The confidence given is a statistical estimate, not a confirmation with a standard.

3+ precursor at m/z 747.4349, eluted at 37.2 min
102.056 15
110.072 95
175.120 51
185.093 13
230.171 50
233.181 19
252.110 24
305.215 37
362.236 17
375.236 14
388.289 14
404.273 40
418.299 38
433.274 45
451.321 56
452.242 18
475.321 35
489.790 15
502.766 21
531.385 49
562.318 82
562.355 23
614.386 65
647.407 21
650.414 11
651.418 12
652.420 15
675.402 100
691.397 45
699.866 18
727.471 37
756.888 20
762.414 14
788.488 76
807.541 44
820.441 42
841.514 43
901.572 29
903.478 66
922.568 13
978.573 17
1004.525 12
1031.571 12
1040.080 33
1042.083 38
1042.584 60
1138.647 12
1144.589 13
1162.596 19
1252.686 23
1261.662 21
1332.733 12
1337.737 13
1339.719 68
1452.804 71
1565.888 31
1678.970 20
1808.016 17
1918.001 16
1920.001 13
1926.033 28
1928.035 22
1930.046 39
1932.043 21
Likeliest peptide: [+304.2071]-QELILSNSEDK[+304.2071]SIR (almost certain)
Modified residues: a TMTpro tag on the N-terminus and a TMTpro tag on K11
Calculated mass: 2239.2669 Da
Mass error: +7.1 ppm
Matched intensity: 39%
Taxon: Mus musculus
Observed mass: 2239.283 Da
Stretches of unproven order: S8-E9, S12-I13
Interpreted peaks: 102.056: imm E | 175.120: y1 | 305.215: intact tag | 375.236: y3 | 404.273: y4 2+ | 433.274: b1 | 562.318: b2 | 647.407: a3 | 675.402: b3 | 788.488: b4 | 807.541: y4 | 901.572: b5 | 922.568: y5 | 1138.647: y7 | 1252.686: y8 | 1339.719: y9 | 1452.804: y10 | 1565.888: y11 | 1678.970: y12 | 1808.016: y13

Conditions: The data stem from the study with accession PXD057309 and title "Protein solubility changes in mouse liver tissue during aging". The sample was obtained from Mus musculus. Sample details: run type: fraction series; material: liver; fraction: 40. The digestion used trypsin. Acquisition: HCD on Orbitrap Exploris 480.